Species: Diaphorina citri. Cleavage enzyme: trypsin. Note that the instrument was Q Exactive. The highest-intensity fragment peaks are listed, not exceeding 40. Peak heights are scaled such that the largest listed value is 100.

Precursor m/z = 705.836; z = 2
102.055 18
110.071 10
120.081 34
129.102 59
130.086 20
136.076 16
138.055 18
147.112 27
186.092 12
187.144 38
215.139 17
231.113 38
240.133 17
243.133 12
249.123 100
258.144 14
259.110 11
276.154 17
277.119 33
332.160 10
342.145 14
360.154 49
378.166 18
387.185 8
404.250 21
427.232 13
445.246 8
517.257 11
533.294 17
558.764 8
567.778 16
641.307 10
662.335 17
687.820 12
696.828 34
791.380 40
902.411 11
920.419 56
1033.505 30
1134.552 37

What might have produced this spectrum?
EFTLEEEEKEK
ID confidence: 0.99

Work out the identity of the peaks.
249.123	a2
129.102	y1-H2O
920.419	y7
360.154	b3-H2O
791.380	y6
187.144	int. TL-CO
1134.552	y9
120.081	F immonium
696.828	p-H2O++
277.119	b2
1033.505	y8
147.112	y1
404.250	y3
130.086	y1-NH3
378.166	b3
102.055	a1
215.139	int. TL
533.294	y4
276.154	y2
662.335	y5
567.778	y9++
258.144	y2-H2O
243.133	int. LE
259.110	b2-H2O
517.257	y8++
902.411	y7-H2O
641.307	y10++
387.185	y6-H2O++

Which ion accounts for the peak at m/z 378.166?
m/z 378.166 is due to b3, that is, the first 3 residues (EFT), charge 1+.

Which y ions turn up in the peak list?
y1, y2, y3, y4, y5, y6, y7, y8, y9 and y10.